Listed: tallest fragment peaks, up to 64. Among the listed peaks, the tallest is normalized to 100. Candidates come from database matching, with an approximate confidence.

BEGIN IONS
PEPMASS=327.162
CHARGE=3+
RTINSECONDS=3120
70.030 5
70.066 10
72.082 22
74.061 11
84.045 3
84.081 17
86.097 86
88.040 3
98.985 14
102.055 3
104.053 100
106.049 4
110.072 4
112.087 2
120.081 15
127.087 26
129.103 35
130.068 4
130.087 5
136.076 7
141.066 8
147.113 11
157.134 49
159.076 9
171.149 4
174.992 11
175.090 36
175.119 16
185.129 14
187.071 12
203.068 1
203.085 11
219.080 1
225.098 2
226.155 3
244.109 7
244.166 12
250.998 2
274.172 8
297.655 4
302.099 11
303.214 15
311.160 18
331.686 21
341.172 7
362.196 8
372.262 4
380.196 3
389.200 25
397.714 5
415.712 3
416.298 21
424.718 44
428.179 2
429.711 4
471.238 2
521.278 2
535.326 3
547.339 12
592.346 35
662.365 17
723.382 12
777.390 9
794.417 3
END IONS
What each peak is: 175.119 = y1, 303.214 = y2, 416.298 = y3, 547.339 = y4, 274.172 = y4++, 662.365 = y5, 331.686 = y5++, 777.390 = y6, 389.200 = y6++, 424.718 = y7++, 203.085 = b2, 380.196 = y6-H2O++, 415.712 = y7-H2O++, 175.090 = a2, 159.076 = AD-CO internal, 187.071 = AD internal, 302.099 = ADD internal, 84.081 = immonium K-NH3, 86.097 = immonium L/I, 88.040 = immonium D, 104.053 = immonium M, 112.087 = immonium R-NH3
Peptide call: MADDMLKR, 99%
Calculated monoisotopic mass: 978.4627 Da
Share of listed intensity explained: 54%
Organism: Homo sapiens
Observed mass: 978.464 Da
Order taken from the database: none

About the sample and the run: Sample organism: Homo sapiens. Sample details: material: glioblastoma cell line cells. How were the ions fragmented? By HCD.